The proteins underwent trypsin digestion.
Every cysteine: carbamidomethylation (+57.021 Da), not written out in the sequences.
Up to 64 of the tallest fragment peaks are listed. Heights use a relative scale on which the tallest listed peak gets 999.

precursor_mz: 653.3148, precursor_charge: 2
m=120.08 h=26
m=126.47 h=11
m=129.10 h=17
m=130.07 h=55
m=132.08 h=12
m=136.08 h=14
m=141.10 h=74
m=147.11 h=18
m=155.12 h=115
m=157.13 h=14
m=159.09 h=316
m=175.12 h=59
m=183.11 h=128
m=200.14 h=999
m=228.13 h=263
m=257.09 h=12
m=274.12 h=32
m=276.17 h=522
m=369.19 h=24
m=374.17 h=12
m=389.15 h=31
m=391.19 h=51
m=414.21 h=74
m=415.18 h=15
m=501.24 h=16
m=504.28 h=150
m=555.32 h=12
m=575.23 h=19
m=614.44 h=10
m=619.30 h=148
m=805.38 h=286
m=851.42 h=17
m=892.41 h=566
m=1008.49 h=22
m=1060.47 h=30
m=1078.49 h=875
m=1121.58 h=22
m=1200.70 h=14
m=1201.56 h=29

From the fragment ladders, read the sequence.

The precursor's neutral mass is 1304.615 Da, given m/z 653.3148 and charge 2+.

From the C-terminus, the y series, with water plus one proton (19.018) as its origin:
y1 175.12: +156.10 = R
y2 276.17: +101.05 = T
y3 391.19: +115.02 = D
y4 504.28: +113.09 = L/I
y5 619.30: +115.02 = D
y6 805.38: +186.08 = W
y7 892.41: +87.03 = S
y8 1078.49: +186.08 = W
Step from the last y ion to MH+: 227.13 = a gap that fits A + R, or L/I + N, or Q + V (order open)

b ladder as read from the N-terminus, with a proton (1.007) as the base:
b2 228.13: +227.12 = a gap that fits A + R, or L/I + N, or Q + V (order open)
b3 414.21: +186.08 = W
b4 501.24: +87.03 = S

Combined: {227.12}WSWDLDTR. These steps give only the mass of each gap. Each L may be isoleucine.

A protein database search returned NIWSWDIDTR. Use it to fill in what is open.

Gap 227.12 -> NI (227.127)
Peptide mass: 1304.615 Da (calculated).

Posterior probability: 99%
Annotated peaks: y_1 = 175.12; y_2 = 276.17; y_3 = 391.19; y_4 = 504.28; y_5 = 619.30; y_6 = 805.38; y_7 = 892.41; y_8 = 1078.49; b_2 = 228.13; b_3 = 414.21; b_4 = 501.24; y_3-NH3 = 374.17; a_2 = 200.14; WS internal = 274.12; SWD internal = 389.15; imm W = 159.09